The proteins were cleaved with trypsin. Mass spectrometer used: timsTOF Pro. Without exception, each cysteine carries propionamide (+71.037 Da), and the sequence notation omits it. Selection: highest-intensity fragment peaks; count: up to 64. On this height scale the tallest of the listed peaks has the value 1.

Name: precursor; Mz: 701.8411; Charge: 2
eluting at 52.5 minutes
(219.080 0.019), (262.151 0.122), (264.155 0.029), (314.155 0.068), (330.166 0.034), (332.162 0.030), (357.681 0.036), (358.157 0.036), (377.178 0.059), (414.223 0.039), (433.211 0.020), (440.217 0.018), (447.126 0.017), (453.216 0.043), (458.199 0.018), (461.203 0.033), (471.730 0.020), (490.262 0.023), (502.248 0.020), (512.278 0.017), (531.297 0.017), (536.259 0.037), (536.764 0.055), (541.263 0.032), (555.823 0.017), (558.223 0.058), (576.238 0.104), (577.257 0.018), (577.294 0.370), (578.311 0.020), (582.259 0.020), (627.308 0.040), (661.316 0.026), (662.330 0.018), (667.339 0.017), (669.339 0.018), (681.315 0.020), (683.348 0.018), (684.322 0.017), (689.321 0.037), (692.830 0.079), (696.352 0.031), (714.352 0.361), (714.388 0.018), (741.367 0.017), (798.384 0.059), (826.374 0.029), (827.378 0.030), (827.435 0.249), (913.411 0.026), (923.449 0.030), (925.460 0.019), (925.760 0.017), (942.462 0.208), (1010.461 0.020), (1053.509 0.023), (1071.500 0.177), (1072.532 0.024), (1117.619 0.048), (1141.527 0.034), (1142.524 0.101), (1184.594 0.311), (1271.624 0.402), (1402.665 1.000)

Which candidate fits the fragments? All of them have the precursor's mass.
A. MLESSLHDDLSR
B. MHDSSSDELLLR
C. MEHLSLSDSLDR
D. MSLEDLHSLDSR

Choose D, MSLEDLHSLDSR. A count of matched b and y ions gives 10 for A, 1 for B, 4 for C and 22 for D.

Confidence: firm
Peak assignments: 219.080 b2; 262.151 y2; 314.155 b3-18; 330.166 int(SLE); 332.162 b3; 357.681 y6^2; 377.178 y3; 414.223 y7^2; 433.211 a4; 461.203 b4; 471.730 y8^2; 490.262 y4; 536.259 y9^2; 558.223 b5-18; 576.238 b5; 577.294 y5; 627.308 y11-18^2; 689.321 b6; 692.830 prec-18^2; 696.352 y6-18; 714.352 y6; 798.384 a7; 826.374 b7; 827.378 b7 13C; 827.435 y7; 913.411 b8; 942.462 y8; 1053.509 y9-18; 1071.500 y9; 1141.527 b10; 1184.594 y10; 1271.624 y11; 1402.665 prec